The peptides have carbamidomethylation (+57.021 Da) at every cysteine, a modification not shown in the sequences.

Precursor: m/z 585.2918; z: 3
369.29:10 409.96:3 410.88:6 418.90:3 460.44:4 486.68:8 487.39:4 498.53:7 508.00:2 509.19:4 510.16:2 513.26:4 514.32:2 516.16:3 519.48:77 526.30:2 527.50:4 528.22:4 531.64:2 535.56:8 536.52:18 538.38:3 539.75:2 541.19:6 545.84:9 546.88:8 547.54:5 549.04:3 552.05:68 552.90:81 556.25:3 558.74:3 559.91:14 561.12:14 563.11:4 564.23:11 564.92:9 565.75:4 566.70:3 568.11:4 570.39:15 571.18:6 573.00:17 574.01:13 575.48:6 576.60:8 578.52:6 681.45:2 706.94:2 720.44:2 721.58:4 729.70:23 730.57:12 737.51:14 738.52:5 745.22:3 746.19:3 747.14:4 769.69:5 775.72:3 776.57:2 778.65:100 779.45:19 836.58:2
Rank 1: TPPPM(ox)APKT(ph)PPPTTPK (0.85)
Formula: C76H125N18O25PS
Calculated monoisotopic mass: 1752.8522 Da
Error: +0.8 ppm
Backbone bonds with an ion: 3 of 15
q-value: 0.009
Protein: Synaptopodin 2-like protein (Synpo2l, Q8BWB1)
Location: 702-717
Protein's organism: Mus musculus
Precursor neutral mass: 1752.854 Da
Stretches of unproven order: T1-P2, P3-K8, P10-K16
Peak labels: 369.29 = y7^2, 519.48 = y14^3, 552.90 = prec-H3PO4^3, 706.94 = b14-H3PO4^2, 729.70 = y13^2 or y14-H3PO4^2, 737.51 = y7, 738.52 = y7 13C, 778.65 = y14^2, 836.58 = b8

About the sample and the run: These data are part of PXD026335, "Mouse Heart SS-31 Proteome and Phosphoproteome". Species: Mus musculus. Conditions of this sample: material: heart; extract: phosphopeptide enrichment (Fe-IMAC); method: LTQ Orbitrap Velos, CID ion trap MS/MS. Protease: trypsin. For these spectra the fragmentation method was CID. Fragment masses are of low resolution, good to about 0.5 m/z.